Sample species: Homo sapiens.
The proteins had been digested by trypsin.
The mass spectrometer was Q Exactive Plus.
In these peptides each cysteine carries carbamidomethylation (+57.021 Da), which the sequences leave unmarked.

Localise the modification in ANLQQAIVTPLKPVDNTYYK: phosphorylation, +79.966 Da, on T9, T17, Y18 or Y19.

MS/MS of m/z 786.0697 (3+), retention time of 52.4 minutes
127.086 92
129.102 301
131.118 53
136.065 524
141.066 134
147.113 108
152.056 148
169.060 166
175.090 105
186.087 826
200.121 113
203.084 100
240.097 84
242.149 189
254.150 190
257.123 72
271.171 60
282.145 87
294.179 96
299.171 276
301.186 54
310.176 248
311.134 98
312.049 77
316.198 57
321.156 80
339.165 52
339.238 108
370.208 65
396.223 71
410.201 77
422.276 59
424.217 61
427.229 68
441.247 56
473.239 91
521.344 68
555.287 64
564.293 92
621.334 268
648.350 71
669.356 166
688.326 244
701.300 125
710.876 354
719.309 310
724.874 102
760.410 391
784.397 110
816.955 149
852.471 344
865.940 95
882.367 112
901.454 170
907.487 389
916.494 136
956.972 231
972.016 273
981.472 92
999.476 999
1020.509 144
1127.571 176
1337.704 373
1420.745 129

Ion evidence (y5 at 688.326, y8 at 999.476 and y11 at 1337.704) fits T9, not T17. The site that agrees with y5 at 688.326, y8 at 999.476 and y11 at 1337.704 is T9 and not Y18. The signal assigned to y2 at 310.176, y8 at 999.476 and y11 at 1337.704 is compatible with T9 and not with Y19. Answer: T9 (ANLQQAIVT(+79.97)PLKPVDNTYYK).

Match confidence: very strong
Matched peaks: 147.113 = y1, 310.176 = y2, 473.239 = y3, 688.326 = y5, 999.476 = y8, 1127.571 = y9, 564.293 = y9 2+, 1337.704 = y11, 669.356 = y11 2+, 865.940 = y14 2+, 901.454 = y15 2+, 186.087 = b2, 299.171 = b3, 427.229 = b4, 555.287 = b5, 129.102 = y1-H2O, 981.472 = y8-H2O, 1420.745 = y12-H3PO4, 710.876 = y12-H3PO4 2+, 760.410 = y13-H3PO4 2+, 816.955 = y14-H3PO4 2+, 852.471 = y15-H3PO4 2+, 916.494 = y16-H3PO4 2+, 956.972 = y16-NH3 2+, 1020.509 = y17-H2O 2+, 169.060 = b2-NH3, 282.145 = b3-NH3, 410.201 = b4-NH3, 242.149 = internal LQ, 257.123 = internal QQ, 339.238 = internal PLK, 370.208 = internal LQQ, 441.247 = internal LQQA